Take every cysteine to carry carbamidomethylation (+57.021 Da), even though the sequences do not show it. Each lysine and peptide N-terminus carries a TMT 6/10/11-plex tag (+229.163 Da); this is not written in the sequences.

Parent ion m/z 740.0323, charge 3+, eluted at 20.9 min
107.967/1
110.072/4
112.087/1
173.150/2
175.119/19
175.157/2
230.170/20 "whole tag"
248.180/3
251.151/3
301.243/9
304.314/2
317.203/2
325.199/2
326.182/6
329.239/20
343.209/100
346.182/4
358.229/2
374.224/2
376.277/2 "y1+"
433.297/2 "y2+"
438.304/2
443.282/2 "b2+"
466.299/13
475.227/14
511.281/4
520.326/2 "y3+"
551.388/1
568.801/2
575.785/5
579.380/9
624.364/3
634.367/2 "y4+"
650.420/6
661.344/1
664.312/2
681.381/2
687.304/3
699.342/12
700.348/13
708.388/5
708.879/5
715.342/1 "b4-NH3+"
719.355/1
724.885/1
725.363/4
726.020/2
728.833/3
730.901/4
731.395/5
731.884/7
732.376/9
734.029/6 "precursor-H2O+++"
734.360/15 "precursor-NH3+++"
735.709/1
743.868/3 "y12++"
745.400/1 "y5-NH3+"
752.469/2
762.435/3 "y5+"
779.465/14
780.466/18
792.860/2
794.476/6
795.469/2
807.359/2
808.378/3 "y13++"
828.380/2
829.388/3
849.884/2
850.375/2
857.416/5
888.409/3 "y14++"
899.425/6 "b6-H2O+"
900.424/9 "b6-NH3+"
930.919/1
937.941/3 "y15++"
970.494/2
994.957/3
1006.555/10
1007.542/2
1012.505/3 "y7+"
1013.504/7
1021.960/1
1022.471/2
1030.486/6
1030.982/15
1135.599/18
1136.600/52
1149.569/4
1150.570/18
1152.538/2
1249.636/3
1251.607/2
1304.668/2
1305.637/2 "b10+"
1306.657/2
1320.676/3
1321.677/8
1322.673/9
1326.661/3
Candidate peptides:
* NVCEQGTSTVEQNSGK, carrying a sodium ion in place of a proton (+21.982 Da) at an undetermined site | 40%

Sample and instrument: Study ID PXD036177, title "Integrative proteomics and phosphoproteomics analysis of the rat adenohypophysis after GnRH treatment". This one is from Rattus norvegicus. Sample conditions: material: adenohypophysis; multiplexed conditions: negative control and GnRH (gonadorelin) treated. The protease used was trypsin. How were the spectra acquired? On Q Exactive HF, using HCD.